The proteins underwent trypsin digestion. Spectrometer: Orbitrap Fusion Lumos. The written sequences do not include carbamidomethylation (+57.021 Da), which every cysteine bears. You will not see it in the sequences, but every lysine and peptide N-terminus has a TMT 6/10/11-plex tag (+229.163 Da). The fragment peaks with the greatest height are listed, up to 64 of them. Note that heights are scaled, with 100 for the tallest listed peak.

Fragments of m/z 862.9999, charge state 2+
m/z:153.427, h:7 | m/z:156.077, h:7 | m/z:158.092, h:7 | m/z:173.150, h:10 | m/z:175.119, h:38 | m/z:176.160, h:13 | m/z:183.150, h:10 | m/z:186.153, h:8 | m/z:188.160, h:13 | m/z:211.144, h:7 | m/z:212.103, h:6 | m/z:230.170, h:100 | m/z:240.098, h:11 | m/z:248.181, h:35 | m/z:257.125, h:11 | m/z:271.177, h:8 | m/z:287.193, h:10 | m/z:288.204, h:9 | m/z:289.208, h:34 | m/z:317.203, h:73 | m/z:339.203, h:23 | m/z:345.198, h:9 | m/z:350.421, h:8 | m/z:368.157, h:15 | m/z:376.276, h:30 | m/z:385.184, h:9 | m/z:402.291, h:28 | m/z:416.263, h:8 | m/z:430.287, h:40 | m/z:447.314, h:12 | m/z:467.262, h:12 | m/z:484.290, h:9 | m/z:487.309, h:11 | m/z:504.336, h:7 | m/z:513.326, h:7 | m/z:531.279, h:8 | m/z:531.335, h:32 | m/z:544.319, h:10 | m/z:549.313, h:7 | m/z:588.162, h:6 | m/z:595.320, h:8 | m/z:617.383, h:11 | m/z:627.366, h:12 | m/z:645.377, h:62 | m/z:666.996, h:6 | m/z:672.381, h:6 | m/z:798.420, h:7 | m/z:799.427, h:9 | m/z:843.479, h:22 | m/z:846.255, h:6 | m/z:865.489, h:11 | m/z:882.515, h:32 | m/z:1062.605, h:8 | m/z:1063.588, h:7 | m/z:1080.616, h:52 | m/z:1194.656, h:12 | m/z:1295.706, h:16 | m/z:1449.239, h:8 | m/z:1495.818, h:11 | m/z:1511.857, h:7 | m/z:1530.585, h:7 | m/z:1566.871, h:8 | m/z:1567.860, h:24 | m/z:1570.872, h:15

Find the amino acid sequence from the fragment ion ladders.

The uncharged mass of the precursor at m/z 862.9999 (2+) is 1723.985 Da.

From a start of water plus a proton (19.018), the y ions read from the C-terminal end:
y1 175.119: +156.101 = R
y2 288.204: +113.085 = L/I
y3 416.263: +128.059 = Q
y4 544.319: +128.056 = Q
y5 672.381: +128.062 = Q
y7 882.515: +210.134 = a gap (could be L/I + P, in either order)
y9 1080.616: +198.101 = a gap (could be P + T, in either order)
y10 1194.656: +114.040 = N
y11 1295.706: +101.050 = T
Last y ion to whole peptide (MH+): 429.29 = a gap (could be L/I + S, or T + V, after taking off the terminal +229.16, in either order)

The b ladder begins at 1.007 (a proton) and is read from the N-terminus:
b1 317.203: +316.196 = S with the terminal +229.16
b2 430.287: +113.084 = L/I
b3 531.335: +101.048 = T
b4 645.377: +114.042 = N
b6 843.479: +198.102 = a gap (could be P + T, in either order)

Reading, N- to C-terminus: SLTN<198.102><210.134>QQQLR (unresolved stretches are given as masses). Leu and Ile weigh the same, so both are written L.

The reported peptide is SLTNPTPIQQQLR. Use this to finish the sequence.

198.102 Da is PT, whose residues add up to 198.100.
210.134 Da is PI, whose residues add up to 210.137.
Its calculated mass is 1723.978 Da, and the precursor gives 1723.985.

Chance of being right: 0.99
Identified fragments: 175.119 is y1+, 288.204 is y2+, 416.263 is y3+, 544.319 is y4+, 672.381 is y5+, 882.515 is y7+, 1080.616 is y9+, 1194.656 is y10+, 1295.706 is y11+, 317.203 is b1+, 430.287 is b2+, 531.335 is b3+, 645.377 is b4+, 843.479 is b6+, 158.092 is y1-NH3+, 271.177 is y2-NH3+, 865.489 is y7-NH3+, 1062.605 is y9-H2O+, 1063.588 is y9-NH3+, 513.326 is b3-H2O+, 627.366 is b4-H2O+, 289.208 is a1+, 402.291 is a2+, 617.383 is a4+, 183.150 is internal-PI-CO, 211.144 is internal-PI, 212.103 is internal-NP, 257.125 is internal-QQ, 339.203 is internal-PIQ, 385.184 is internal-QQQ, 467.262 is internal-PIQQ, 595.320 is internal-PIQQQ, 230.170 is whole tag